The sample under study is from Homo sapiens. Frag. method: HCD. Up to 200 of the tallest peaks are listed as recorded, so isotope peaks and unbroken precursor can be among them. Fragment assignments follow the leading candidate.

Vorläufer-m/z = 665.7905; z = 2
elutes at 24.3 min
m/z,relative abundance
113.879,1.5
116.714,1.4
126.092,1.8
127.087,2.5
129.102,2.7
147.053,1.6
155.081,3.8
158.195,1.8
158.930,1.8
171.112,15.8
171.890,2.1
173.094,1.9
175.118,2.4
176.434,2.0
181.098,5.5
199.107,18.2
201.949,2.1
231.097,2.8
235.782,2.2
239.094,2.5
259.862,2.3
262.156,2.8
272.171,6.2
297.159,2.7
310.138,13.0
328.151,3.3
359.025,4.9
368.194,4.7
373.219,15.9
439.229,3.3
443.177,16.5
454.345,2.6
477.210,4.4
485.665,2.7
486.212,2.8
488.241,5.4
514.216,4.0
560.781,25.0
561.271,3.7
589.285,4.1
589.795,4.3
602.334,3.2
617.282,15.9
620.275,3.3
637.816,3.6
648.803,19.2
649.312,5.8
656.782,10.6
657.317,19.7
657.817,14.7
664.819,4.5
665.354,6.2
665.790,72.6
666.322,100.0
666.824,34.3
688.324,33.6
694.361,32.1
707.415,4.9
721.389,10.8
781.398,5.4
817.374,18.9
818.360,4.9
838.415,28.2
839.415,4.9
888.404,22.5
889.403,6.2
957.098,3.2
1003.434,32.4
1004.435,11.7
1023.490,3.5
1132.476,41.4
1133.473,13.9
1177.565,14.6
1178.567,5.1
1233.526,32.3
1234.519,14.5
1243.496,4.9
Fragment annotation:
m/z 171.112: a2
m/z 175.118: y1
m/z 181.098: b2-H2O
m/z 199.107: b2
m/z 231.097: int. TE
m/z 272.171: y2
m/z 310.138: b3-H2O
m/z 328.151: b3
m/z 373.219: y3
m/z 443.177: b4
m/z 488.241: y4
m/z 514.216: b5
m/z 617.282: y5
m/z 656.782: precursor-H2O^2+
m/z 665.790: precursor^2+
m/z 688.324: y6
m/z 817.374: y7
m/z 888.404: y8
m/z 889.403: y8 13C
m/z 1003.434: y9
m/z 1004.435: y9 13C
m/z 1132.476: y10
m/z 1133.473: y10 13C
m/z 1233.526: y11
m/z 1234.519: y11 13C
ID: PTEDAEAEDTPR (near certain)
Mods: none
Bond coverage: 11 of 11
Protein match: Histone-lysine N-methyltransferase NSD2 (NSD2, O96028)
Species: Homo sapiens
Observed mass: 1329.566 Da
Residues whose order the peaks leave open: none